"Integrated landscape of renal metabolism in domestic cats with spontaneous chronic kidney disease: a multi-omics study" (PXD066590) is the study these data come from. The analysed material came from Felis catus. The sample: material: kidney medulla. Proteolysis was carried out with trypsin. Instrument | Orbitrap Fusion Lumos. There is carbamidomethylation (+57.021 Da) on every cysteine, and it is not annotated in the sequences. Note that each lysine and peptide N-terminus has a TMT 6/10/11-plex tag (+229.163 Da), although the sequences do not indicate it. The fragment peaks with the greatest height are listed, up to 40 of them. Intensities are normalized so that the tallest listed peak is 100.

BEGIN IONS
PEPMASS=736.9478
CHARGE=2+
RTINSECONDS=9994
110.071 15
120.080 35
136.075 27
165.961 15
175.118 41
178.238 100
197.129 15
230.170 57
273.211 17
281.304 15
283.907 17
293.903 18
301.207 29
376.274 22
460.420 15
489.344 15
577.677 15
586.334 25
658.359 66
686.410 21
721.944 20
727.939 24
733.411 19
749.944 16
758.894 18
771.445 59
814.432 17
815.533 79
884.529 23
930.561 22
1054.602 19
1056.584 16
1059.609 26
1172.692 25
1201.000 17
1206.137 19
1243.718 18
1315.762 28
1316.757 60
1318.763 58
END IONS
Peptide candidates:
* ALEDLLTSLLR: firm
Modified residues: only the fixed ones | Theoretical neutral mass: 1471.8813 Da | Share of listed intensity explained: 42% | Backbone bonds with an ion: 7 of 10 | Taxon: Felis catus | Measured neutral mass: 1471.881 Da | Stretches of unproven order: T7-L10
Matched peaks: {"y1": 175.118, "whole tag": 230.170, "a1": 273.211, "b1": 301.207, "b4": 658.359, "parent-H2O^2+": 727.939, "b5": 771.445, "y7": 815.533, "b6": 884.529, "y8": 930.561, "b8-H2O": 1054.602, "y9": 1059.609, "y10": 1172.692}